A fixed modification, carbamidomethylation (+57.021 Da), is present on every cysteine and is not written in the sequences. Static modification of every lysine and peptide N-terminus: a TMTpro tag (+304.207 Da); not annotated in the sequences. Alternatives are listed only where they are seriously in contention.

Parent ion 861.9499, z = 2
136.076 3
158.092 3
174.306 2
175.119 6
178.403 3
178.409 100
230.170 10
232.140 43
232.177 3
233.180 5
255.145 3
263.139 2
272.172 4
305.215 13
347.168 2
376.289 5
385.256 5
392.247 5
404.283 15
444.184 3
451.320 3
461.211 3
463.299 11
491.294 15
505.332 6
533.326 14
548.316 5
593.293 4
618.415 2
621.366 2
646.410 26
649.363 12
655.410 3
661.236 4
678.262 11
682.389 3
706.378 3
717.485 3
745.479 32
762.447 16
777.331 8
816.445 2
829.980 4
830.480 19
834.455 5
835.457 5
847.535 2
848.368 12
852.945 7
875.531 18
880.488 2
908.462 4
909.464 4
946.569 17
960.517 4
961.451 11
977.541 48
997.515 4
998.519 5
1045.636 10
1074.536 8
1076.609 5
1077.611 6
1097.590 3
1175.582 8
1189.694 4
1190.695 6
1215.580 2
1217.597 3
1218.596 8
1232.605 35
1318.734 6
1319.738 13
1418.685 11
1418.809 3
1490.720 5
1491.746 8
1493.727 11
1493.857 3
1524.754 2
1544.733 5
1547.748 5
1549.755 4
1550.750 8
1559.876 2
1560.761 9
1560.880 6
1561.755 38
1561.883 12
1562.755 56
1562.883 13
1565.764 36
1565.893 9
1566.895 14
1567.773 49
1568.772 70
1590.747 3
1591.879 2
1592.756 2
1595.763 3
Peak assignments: {"175.119": "y1 +R", "232.140": "y2 +G", "347.168": "y3 +D", "461.211": "y4 +N", "678.262": "y6 +GC", "777.331": "y7 +V", "848.368": "y8 +A", "961.451": "y9 +L", "1074.536": "y10 +L", "1175.582": "y11 +T", "1232.605": "y12 +G", "491.294": "b1 +W", "548.316": "b2 +G", "649.363": "b3 +T", "762.447": "b4 +L", "875.531": "b5 +L", "946.569": "b6 +A", "1045.636": "b7 +V", "1491.746": "b11", "158.092": "y1-17", "444.184": "y4-17", "661.236": "y6-17", "1215.580": "y12-17", "463.299": "a1", "621.366": "a3", "847.535": "a5", "852.945": "parent-18(2+)", "305.215": "intact tag"}
Matches:
1. WGTLLAVGCNDGR 99%
PTMs: only the fixed ones | Formula: C68[13C]7H120N20[15N]2O22S | Monoisotopic mass: 1721.8844 Da | Share of listed intensity explained: 27% | Cleavages seen: 11 of 12 | Protein match: Retinoblastoma-binding protein 5 (RBBP5, Q15291) | Species: Homo sapiens | Order not fixed by the main ion series: G8-C9
Further peaks fit a co-eluting peptide: VELVPPTPAEIPR/2 at m/z 861.51, with y2 272.172, y3 385.256, b2 533.326, b3 646.410, y6 682.389, b4 745.479, y8 880.488, y9 977.541, y10 1076.609, y11 1189.694, y12 1318.734

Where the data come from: The sample material stems from Homo sapiens. Proteins were digested with trypsin. The instrument in this experiment was Orbitrap Fusion Lumos; ions were fragmented by HCD.